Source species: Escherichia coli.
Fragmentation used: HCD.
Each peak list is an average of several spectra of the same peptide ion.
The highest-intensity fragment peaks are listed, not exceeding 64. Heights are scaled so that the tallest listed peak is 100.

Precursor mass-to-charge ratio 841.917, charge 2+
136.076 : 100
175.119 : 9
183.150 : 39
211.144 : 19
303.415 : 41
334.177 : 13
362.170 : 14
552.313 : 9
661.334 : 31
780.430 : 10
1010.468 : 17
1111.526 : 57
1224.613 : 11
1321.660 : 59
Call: (fo)-LGYPITDDLDIYTR, probability 0.99
Chemical formula: C76H115N17O26; Monoisotopic mass: 1681.8199 Da; Cleavages seen: 7 of 13; Order taken from the database: L1-Y3, L9-D10, I11-T13
Peak labels: [(136.076, "imm. Y"), (175.119, "y1"), (183.150, "int PI-CO"), (211.144, "int PI"), (334.177, "a3"), (362.170, "b3"), (552.313, "y4"), (661.334, "y11²⁺"), (780.430, "y6"), (1010.468, "y8"), (1111.526, "y9"), (1224.613, "y10"), (1321.660, "y11")]